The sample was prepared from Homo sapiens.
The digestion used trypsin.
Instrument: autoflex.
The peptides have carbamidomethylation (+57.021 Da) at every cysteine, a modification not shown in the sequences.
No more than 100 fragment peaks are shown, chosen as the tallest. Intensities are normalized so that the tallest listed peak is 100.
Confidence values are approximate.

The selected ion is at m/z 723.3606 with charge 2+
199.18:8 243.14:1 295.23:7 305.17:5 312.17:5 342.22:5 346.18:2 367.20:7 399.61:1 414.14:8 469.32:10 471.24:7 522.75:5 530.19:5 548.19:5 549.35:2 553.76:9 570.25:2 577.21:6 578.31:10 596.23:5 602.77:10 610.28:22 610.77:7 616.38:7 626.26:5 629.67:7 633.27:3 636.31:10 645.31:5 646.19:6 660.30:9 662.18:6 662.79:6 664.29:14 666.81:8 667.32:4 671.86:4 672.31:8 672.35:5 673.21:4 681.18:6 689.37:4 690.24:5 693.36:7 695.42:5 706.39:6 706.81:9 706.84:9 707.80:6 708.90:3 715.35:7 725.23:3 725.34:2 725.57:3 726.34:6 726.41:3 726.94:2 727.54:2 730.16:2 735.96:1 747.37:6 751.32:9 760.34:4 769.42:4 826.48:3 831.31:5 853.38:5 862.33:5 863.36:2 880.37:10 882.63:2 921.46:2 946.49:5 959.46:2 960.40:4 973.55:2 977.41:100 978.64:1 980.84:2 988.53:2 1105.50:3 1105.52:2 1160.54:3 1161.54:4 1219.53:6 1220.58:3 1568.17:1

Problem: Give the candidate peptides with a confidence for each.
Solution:
1. LLNKPENCCGLK (0.99)

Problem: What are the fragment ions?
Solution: a2 at 199.18, b4 at 469.32, b5-17 at 549.35, y10^2+ at 610.28, y11^2+ at 666.81, b6 at 695.42, y6 at 751.32, y7 at 880.37, y8-17 at 960.40, y8 at 977.41, y9 at 1105.52

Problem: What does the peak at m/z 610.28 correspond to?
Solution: m/z 610.28 is labelled y10^2+, which refers to the last 10 residues (NKPENCCGLK), charge 2+.

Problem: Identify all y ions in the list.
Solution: y6, y7, y8, y9, y10 and y11.

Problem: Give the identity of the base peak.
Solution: m/z 977.41 is identified as y8, representing the last 8 residues (PENCCGLK), charge 1+.

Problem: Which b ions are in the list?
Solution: b4 and b6.